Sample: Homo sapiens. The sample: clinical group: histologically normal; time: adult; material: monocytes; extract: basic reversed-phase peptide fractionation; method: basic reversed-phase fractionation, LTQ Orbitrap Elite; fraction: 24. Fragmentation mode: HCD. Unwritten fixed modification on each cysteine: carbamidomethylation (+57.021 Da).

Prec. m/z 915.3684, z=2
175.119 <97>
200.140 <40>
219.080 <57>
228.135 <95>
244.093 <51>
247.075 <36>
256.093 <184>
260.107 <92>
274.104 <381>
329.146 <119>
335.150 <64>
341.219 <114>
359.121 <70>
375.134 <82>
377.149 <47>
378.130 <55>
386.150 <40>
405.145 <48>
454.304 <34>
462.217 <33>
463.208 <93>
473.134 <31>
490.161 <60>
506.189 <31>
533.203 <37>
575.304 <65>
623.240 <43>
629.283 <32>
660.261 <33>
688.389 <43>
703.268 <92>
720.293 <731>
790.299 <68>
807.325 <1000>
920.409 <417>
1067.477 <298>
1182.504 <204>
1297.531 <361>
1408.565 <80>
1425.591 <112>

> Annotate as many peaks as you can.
[(175.119, "y1"), (219.080, "internal-DM-CO"), (244.093, "internal-QD"), (247.075, "internal-DM"), (256.093, "b3-H2O"), (260.107, "internal-MQ"), (274.104, "b3"), (335.150, "y2"), (359.121, "internal-QDD"), (375.134, "internal-DMQ"), (377.149, "a4"), (378.130, "internal-DDF"), (386.150, "internal-PCGA"), (405.145, "b4"), (463.208, "y4"), (490.161, "internal-DMQD"), (506.189, "internal-QDDF"), (533.203, "b5"), (623.240, "y5"), (703.268, "y6-NH3"), (720.293, "y6"), (790.299, "y7-NH3"), (807.325, "y7"), (920.409, "y8"), (1067.477, "y9"), (1182.504, "y10"), (1297.531, "y11"), (1408.565, "y12-NH3"), (1425.591, "y12")]

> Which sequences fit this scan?
ASDMQDDFISPCGACR
Estimated confidence: 0.99
Close rivals: none in contention

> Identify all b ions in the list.
b3, b4 and b5.

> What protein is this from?
Cytidine deaminase (CDA, P32320), residues 88 to 103.

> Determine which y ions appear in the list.
y1, y2, y4, y5, y6, y7, y8, y9, y10, y11 and y12.